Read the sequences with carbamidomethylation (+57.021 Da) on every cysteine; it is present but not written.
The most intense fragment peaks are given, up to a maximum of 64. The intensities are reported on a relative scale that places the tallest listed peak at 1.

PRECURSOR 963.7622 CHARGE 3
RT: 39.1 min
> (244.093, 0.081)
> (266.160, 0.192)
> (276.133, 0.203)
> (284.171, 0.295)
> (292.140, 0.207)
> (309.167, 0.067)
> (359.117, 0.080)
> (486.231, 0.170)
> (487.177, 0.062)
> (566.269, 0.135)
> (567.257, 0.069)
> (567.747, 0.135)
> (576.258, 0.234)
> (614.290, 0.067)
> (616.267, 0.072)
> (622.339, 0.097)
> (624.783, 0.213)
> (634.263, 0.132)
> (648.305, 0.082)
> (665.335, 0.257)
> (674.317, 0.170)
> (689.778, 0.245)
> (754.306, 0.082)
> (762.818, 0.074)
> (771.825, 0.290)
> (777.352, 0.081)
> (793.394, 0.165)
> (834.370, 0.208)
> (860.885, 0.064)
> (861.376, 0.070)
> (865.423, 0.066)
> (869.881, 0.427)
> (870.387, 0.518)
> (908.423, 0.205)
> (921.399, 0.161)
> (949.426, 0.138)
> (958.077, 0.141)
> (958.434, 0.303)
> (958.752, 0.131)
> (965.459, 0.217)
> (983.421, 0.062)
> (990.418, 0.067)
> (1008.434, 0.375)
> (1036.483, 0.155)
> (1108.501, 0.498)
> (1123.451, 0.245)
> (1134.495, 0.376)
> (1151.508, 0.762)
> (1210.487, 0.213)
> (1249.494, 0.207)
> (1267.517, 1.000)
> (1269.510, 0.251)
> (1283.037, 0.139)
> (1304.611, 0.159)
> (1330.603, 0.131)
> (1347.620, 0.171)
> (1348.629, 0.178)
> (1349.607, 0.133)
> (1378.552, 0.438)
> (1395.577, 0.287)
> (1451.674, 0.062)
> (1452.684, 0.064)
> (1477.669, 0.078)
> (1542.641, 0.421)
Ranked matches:
- [Carbamyl]-KHQEVQDQDPVFQGSDSSGYQSDHK [0.99]
PTMs: carbamylation on the N-terminus; Theoretical neutral mass: 2888.2598 Da; Precursor error: +1.7 ppm; Share of listed intensity explained: 79%; Backbone bonds with an ion: 20 of 24; Taxon: Homo sapiens; Residues the ladder does not order: K1-H2, Q3-E4, S22-D23, H24-K25
Peak labels:
m/z 284.171: y2 +HK
m/z 486.231: y4 +SD
m/z 614.290: y5 +Q
m/z 777.352: y6 +Y
m/z 834.370: y7 +G
m/z 921.399: y8 +S
m/z 1008.434: y9 +S
m/z 1123.451: y10 +D
m/z 1210.487: y11 +S
m/z 1267.517: y12 +G
m/z 634.263: y12 2+
m/z 1395.577: y13 +Q
m/z 1542.641: y14 +F
m/z 771.825: y14 2+
m/z 869.881: y16 2+ +PV
m/z 309.167: b2 +[Carbamyl]-KH
m/z 566.269: b4 +QE
m/z 665.335: b5 +V
m/z 793.394: b6 +Q
m/z 908.423: b7 +D
m/z 1036.483: b8 +Q
m/z 1151.508: b9 +D
m/z 576.258: b9 2+
m/z 624.783: b10 2+ +P
m/z 1347.620: b11 +V
m/z 674.317: b11 2+
m/z 266.160: y2-H2O
m/z 990.418: y9-H2O
m/z 1249.494: y12-H2O
m/z 1378.552: y13-NH3
m/z 689.778: y13-NH3 2+
m/z 762.818: y14-H2O 2+
m/z 860.885: y16-H2O 2+
m/z 861.376: y16-NH3 2+
m/z 292.140: b2-NH3
m/z 648.305: b5-NH3
m/z 567.257: b9-H2O 2+
m/z 567.747: b9-NH3 2+
m/z 616.267: b10-NH3 2+
m/z 1330.603: b11-NH3
m/z 1477.669: b12-NH3
m/z 958.077: parent-NH3 3+
m/z 244.093: int(QD)
m/z 276.133: int(FQ)
m/z 359.117: int(DQD)
m/z 487.177: int(QDQD)
m/z 870.387: y16 2+ isotope
m/z 1348.629: b11 isotope

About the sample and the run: The sample was taken from Homo sapiens. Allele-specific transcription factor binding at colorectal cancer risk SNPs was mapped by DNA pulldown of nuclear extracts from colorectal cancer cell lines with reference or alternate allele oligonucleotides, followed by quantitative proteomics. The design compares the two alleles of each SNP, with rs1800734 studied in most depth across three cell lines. Proteins were cut into peptides with trypsin. Frag. method: HCD.